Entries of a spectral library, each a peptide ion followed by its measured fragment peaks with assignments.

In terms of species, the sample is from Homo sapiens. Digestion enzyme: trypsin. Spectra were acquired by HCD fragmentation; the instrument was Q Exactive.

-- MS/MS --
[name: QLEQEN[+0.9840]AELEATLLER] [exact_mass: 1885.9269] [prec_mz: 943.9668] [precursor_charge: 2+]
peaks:
(1646.7979, 5.0)
(1520.7609, 10.2)
(1430.7335, 6.0)
(1429.7240, 5.7)
(1391.7288, 6.1)
(1388.6912, 31.6) y12
(1373.6793, 6.2)
(1370.6764, 7.8) y12-H2O
(1316.6500, 17.1)
(1278.6349, 9.7)
(1277.6327, 5.5)
(1259.6473, 100.0) y11
(1258.6340, 7.7)
(1241.6365, 8.1) y11-H2O
(1213.6025, 6.8)
(1201.6211, 10.5)
(1179.5276, 14.1)
(1145.6085, 6.0)
(1144.6202, 15.9) y10
(1122.5552, 5.0)
(1073.5826, 89.0) y9
(1064.5621, 21.4)
(1055.5747, 9.8) y9-H2O
(1019.4852, 10.7)
(965.4951, 19.5)
(948.4619, 5.4)
(934.9766, 15.1)
(921.4653, 15.3)
(889.4344, 6.7)
(887.4368, 6.0)
(877.4339, 5.2)
(859.4262, 6.4)
(851.9163, 8.4)
(851.4216, 4.9)
(838.4277, 4.7)
(837.4371, 7.4)
(831.4559, 55.6) y7
(823.3997, 17.7) y14++
(822.3913, 8.8)
(797.3265, 12.4) b7-NH3
(778.3744, 8.0)
(750.3738, 11.1) y13-H2O++ M+1
(749.8694, 11.0) y13-H2O++
(743.8824, 5.3)
(715.3677, 6.6)
(708.3928, 6.1)
(702.4125, 46.4) y6
(658.8229, 8.9)
(631.3781, 27.1) y5
(611.2655, 40.5) b5-NH3
(609.3268, 16.7)
(556.1945, 6.9)
(555.2079, 6.0)
(530.3300, 21.7) y4
(496.2369, 17.1)
(482.2231, 34.3) b4-NH3
(454.2309, 6.8)
(445.1552, 5.8) internal EN[+0.9840]AE
(444.1715, 4.8) internal QEN[+0.9840]A
(439.1841, 6.3)
(427.1425, 11.0)
(424.2195, 7.9)
(417.2455, 31.0) y3
(387.1539, 8.5) internal EQE
(371.1924, 16.9) b3
(370.1244, 6.5)
(369.1397, 11.6) internal EQE-H2O
(367.1973, 37.3)
(354.1657, 32.6) b3-NH3
(352.1128, 10.5)
(330.1649, 5.0)
(326.1707, 5.1)
(316.1134, 6.8) internal EN[+0.9840]A
(310.1764, 8.0)
(304.1605, 22.8) y2
(300.1550, 7.0)
(258.1080, 62.9) internal EQ
(246.1554, 5.5)
(243.1339, 6.7) internal LE
(242.1492, 7.8) b2
(241.0807, 12.5)
(240.0975, 32.6) internal EQ-H2O
(229.1543, 7.0)
(228.1340, 5.8)
(225.1229, 22.2) b2-NH3
(217.0816, 8.8)
(214.1550, 9.3) a2
(211.1433, 5.6)
(201.1232, 7.4)
(199.0707, 5.3)
(197.1283, 18.2)
(193.0967, 5.5)
(183.1488, 6.2)
(175.1187, 29.1) y1
(173.1276, 7.4)
(147.1126, 22.0)
(143.1175, 11.4)
(139.9615, 5.6)
(136.0756, 22.0)
(130.0863, 10.2)
How sure: confident